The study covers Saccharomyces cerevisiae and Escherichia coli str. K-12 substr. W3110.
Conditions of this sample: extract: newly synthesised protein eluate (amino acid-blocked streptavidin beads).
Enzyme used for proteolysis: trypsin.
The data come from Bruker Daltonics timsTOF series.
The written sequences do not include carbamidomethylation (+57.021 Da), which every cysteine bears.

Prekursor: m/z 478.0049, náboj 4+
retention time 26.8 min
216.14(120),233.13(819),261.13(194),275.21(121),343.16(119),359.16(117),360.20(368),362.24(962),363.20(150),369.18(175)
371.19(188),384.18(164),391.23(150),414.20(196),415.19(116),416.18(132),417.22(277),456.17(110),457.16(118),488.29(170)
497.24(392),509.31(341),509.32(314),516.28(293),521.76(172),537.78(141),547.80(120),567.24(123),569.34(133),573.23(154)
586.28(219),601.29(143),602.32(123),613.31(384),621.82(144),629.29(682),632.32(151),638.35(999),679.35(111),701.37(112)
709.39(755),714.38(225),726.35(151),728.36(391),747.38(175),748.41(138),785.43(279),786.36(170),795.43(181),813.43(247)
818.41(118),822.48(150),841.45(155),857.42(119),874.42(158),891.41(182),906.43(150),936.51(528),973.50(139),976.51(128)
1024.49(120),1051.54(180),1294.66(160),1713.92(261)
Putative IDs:
1) VPYVGVDKDNLAEFSKK (confidence 0.99)
Modifications: none | Chemical formula: C87H137N21O27 | Monoisotopic mass: 1907.9993 Da | Precursor error: -4.6 ppm | Matched intensity: 41% | Bond coverage: 11 of 16 | Protein: D-galactose/methyl-galactoside binding periplasmic protein MglB (mglB, P0AEE5) | Residues: 316-332
Assigned peaks:
- 638.35: y5
- 362.24: y3
- 709.39: y6
- 936.51: y8
- 360.20: b3
- 509.31: y4
- 516.28: b5
- 417.22: PYVG internal
- 414.20: DNLA internal
- 371.19: VGVD internal
- 1051.54: y9
- 488.29: a5
- 1294.66: y11
- 841.45: b8-17
- 363.20: FSK internal
- 822.48: y7
- 973.50: b9
- 275.21: y2
- 359.16: DKD internal